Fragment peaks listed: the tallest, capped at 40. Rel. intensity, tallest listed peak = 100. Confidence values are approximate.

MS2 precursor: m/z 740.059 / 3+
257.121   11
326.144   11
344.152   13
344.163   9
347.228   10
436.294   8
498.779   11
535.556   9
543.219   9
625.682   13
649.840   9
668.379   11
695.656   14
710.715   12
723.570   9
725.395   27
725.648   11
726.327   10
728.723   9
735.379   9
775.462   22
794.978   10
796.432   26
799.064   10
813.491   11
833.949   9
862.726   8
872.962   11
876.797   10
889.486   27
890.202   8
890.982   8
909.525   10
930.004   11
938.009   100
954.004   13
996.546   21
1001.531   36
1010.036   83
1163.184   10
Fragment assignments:
- 938.01: y17++
- 1010.04: y19++
- 1001.53: y19-NH3++
- 725.40: y7
- 889.49: y16++
- 796.43: y8
- 996.55: y10
- 344.15: b4
- 326.14: b4-H2O
- 498.78: y10++
- 668.38: y6
- 257.12: b3
- 347.23: y3
- 909.53: y9
- 436.29: internal PPLK
Top candidate: AQGSPPLKEWQSLAGPHSSKL
ID confidence: 99%
Modified residues: none
Formula: C99H156N28O30
Monoisotopic mass: 2217.1542 Da
Intensity explained: 60%
Backbone bonds with an ion: 10 of 20
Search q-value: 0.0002
Source protein: Peroxisomal bifunctional enzyme (Ehhadh, Q9DBM2)
Stretches of unproven order: A1-Q2, P6-Q11, P16-S18, S19-L21

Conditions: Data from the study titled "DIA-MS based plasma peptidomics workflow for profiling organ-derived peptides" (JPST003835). The sample analysed here came from Mus musculus. The study builds a DIA-MS peptidomics workflow for mouse plasma, using organ-derived peptides to make empirical spectral libraries. Peptide extracts from plasma and eleven organs were acquired by DDA and DIA, used to build libraries, and then applied to plasma DIA data. Sample conditions: material: kidney; extract: endogenous peptide extract. The peptides went into the measurement without being digested by a protease. The mass spectrometer was timsTOF HT.